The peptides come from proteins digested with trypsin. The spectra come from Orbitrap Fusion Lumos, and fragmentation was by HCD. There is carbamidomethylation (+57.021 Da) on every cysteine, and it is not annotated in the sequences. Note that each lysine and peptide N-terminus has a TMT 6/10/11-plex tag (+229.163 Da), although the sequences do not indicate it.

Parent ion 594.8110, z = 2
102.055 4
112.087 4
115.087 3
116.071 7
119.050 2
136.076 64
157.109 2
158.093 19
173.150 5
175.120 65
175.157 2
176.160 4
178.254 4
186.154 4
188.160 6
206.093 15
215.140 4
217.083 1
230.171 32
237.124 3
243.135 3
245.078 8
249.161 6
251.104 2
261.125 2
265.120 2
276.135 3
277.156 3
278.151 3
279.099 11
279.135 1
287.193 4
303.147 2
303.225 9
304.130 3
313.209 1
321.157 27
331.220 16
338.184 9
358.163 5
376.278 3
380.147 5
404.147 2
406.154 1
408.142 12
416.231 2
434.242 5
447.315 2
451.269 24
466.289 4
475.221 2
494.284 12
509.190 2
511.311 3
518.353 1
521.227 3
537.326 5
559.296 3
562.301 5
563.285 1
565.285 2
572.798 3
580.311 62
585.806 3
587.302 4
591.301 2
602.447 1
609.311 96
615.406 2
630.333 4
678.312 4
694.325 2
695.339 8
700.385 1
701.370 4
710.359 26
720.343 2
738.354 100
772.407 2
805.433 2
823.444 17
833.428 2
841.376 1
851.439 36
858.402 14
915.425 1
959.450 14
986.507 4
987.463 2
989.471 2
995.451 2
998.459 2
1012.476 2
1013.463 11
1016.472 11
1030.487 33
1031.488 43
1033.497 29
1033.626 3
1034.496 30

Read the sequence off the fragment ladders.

Since the precursor at m/z 594.8110 has charge 2+, its neutral mass is 1187.607 Da.

Here is the y series, read from the C-terminus and starting from water plus a proton (19.018):
y1 175.120: +156.102 = R
y2 338.184: +163.064 = Y
y3 451.269: +113.085 = L/I
y4 580.311: +129.042 = E
y5 695.339: +115.028 = D
y6 858.402: +163.063 = Y
Mass difference, last y ion to MH+: 330.21 = T with the terminal +229.16

The b series is read from the N-terminus and starts from a proton (1.007):
b1 331.220: +330.213 = T with the terminal +229.16
b2 494.284: +163.064 = Y
b3 609.311: +115.027 = D
b4 738.354: +129.043 = E
b5 851.439: +113.085 = L/I
From the last b ion to the whole peptide (MH+, less water): 319.17 = a mass that would fit R + Y

TYDELYR, calculated mass 1187.603 Da, is the peptide that was matched. These steps cannot tell L from I.

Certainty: near certain, 99%
Peak annotations: y1+ = 175.120 | y2+ = 338.184 | y3+ = 451.269 | y4+ = 580.311 | y5+ = 695.339 | y6+ = 858.402 | b1+ = 331.220 | b2+ = 494.284 | b3+ = 609.311 | b4+ = 738.354 | b5+ = 851.439 | y1-H2O+ = 157.109 | y1-NH3+ = 158.093 | y2-NH3+ = 321.157 | y3-NH3+ = 434.242 | y4-H2O+ = 562.301 | y4-NH3+ = 563.285 | y5-NH3+ = 678.312 | y6-NH3+ = 841.376 | b3-H2O+ = 591.301 | b4-H2O+ = 720.343 | b5-H2O+ = 833.428 | a1+ = 303.225 | a2+ = 466.289 | a4+ = 710.359 | a5+ = 823.444 | prec-H2O++ = 585.806 | internal EL-CO = 215.140 | internal DE-CO = 217.083 | internal EL = 243.135 | internal DE = 245.078 | internal LY-CO = 249.161 | internal YD-CO = 251.104 | internal LY = 277.156 | internal YD = 279.099 | internal DEL = 358.163 | internal YDE = 408.142 | internal YDEL = 521.227 | immonium E = 102.055 | immonium R-NH3 = 112.087 | immonium Y = 136.076 | tag ion = 230.171